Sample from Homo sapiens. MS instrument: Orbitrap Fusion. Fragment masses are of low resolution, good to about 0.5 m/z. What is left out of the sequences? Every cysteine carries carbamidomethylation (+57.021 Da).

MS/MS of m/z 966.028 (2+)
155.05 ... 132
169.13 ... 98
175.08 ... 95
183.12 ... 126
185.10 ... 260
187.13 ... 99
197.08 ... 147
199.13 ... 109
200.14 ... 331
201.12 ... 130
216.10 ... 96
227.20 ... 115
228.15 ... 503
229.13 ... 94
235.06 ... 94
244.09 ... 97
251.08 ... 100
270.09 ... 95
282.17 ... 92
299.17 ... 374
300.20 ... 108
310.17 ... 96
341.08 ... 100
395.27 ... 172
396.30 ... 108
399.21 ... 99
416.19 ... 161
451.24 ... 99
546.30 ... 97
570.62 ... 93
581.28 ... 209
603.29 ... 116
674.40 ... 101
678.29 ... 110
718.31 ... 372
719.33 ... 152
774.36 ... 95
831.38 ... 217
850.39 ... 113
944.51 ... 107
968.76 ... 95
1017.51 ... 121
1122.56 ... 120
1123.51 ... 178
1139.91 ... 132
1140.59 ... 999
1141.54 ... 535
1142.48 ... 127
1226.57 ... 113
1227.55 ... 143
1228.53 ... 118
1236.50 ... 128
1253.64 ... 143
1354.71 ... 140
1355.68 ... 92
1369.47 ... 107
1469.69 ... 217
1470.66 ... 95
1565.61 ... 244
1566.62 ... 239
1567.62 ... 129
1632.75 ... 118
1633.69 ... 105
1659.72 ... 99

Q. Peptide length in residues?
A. Number of residues: 18.

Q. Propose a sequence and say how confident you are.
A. NLAYDTLPVLIHGNGPTK(+8.01)
Confidence: confident, 99%

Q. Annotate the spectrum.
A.
155.05	y1
581.28	y6
718.31	y7
831.38	y8
944.51	y9
1140.59	y11
1253.64	y12
1354.71	y13
1469.69	y14
1632.75	y15
228.15	b2
299.17	b3
678.29	b6
1122.56	y11-H2O
282.17	b3-NH3
774.36	b7-NH3
200.14	a2
719.33	y7 iso1
1141.54	y11 iso1
1355.68	y13 iso1
1470.66	y14 iso1
1633.69	y15 iso1

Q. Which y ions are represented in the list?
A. y1, y6, y7, y8, y9, y11, y12, y13, y14 and y15.

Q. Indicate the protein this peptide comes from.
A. Procollagen-lysine,2-oxoglutarate 5-dioxygenase 1 (PLOD1, Q02809), residues 230 to 247.

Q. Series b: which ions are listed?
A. b2, b3 and b6.

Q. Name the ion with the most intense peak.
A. The peak at m/z 1140.59 is the ion y11, which here means the last 11 residues (PVLIHGNGPTK), charge 1+.